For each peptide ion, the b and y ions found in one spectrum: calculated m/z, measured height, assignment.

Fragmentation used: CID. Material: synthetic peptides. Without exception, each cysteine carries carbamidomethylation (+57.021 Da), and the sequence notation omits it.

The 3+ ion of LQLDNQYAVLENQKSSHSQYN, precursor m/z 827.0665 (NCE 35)
242.150 138 b2
296.124 15 y2
355.234 79 b3
368.156 9 y6(2+)
411.672 9 y7(2+)
424.183 17 y3
470.261 53 b4
511.215 46 y4
584.304 54 b5
596.771 75 y10(2+)
648.274 48 y5
661.292 48 y11(2+)
712.362 103 b6
717.834 142 y12(2+)
735.306 125 y6
822.338 1 y7
875.426 48 b7
884.418 225 y15(2+)
916.463 37 b16(2+)
946.463 44 b8
948.448 111 y16(2+)
950.433 45 y8
984.992 38 b17(2+)
1028.508 96 b18(2+)
1045.531 87 b9
1062.983 999 y18(2+)
1078.491 14 y9
1158.615 36 b10
1174.069 8 b20(2+)
1183.554 27 y20(2+)
1192.534 58 y10
1287.658 26 b11
1321.577 19 y11
1401.701 11 b12
1434.661 27 y12
1529.759 2 b13
1533.729 7 y13
1604.766 6 y14

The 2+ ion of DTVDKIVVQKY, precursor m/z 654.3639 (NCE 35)
217.082 101 b2
280.140 7 b5(2+)
310.176 619 y2
316.150 46 b3
336.682 3 b6(2+)
375.231 7 y6(2+)
386.216 11 b7(2+)
431.177 210 b4
435.750 19 b8(2+)
438.235 261 y3
439.279 129 y7(2+)
496.792 106 y8(2+)
499.779 16 b9(2+)
537.303 586 y4
546.327 409 y9(2+)
559.272 143 b5
563.827 173 b10(2+)
596.850 897 y10(2+)
636.372 684 y5
672.356 486 b6
749.456 379 y6
771.425 961 b7
870.493 929 b8
877.551 369 y7
992.578 360 y8
998.552 999 b9
1091.646 94 y9
1126.647 132 b10
1192.694 1 y10

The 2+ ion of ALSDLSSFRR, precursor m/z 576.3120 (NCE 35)
175.119 43 y1
185.128 20 b2
272.160 14 b3
326.680 29 y5(2+)
331.220 7 y2
383.222 999 y6(2+)
387.187 45 b4
440.735 38 y7(2+)
478.288 17 y3
484.251 87 y8(2+)
489.256 8 b9(2+)
500.271 19 b5
540.793 34 y9(2+)
565.320 34 y4
587.304 4 b6
652.353 49 y5
674.336 4 b7
765.437 21 y6
821.404 4 b8
880.464 12 y7
967.496 15 y8
977.505 130 b9

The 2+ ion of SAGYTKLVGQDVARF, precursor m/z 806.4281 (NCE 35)
322.187 45 y2
361.198 18 b7(2+)
379.161 38 b4
393.224 86 y3
396.704 2 y7(2+)
410.732 4 b8(2+)
439.243 5 b9(2+)
446.238 13 y8(2+)
480.209 114 b5
492.293 385 y4
502.780 4 y9(2+)
503.272 4 b10(2+)
566.827 141 y10(2+)
607.320 175 y5
608.304 155 b6
610.320 29 b12(2+)
617.351 149 y11(2+)
645.838 18 b13(2+)
698.883 101 y12(2+)
721.388 470 b7
723.889 659 b14(2+)
727.394 369 y13(2+)
735.378 156 y6
762.912 53 y14(2+)
792.400 999 y7
820.456 333 b8
877.478 63 b9
891.468 959 y8
1004.552 826 y9
1005.536 613 b10
1120.563 308 b11
1132.647 241 y10
1219.632 46 b12
1233.695 184 y11
1290.669 68 b13
1396.758 8 y12
1453.780 20 y13

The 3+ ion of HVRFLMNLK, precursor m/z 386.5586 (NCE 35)
130.602 201 y2(2+)
147.113 233 y1
197.121 84 b3(2+)
237.135 61 b2
253.144 42 y4(2+)
260.197 126 y2
270.656 47 b4(2+)
309.686 228 y5(2+)
327.198 119 b5(2+)
374.240 236 y3
392.718 66 b6(2+)
393.236 77 b3
449.739 999 b7(2+)
461.271 253 y7(2+)
505.280 218 y4
506.281 662 b8(2+)
510.805 426 y8(2+)
540.304 187 b4
618.364 36 y5
653.388 23 b5
765.433 9 y6
784.429 40 b6
898.472 123 b7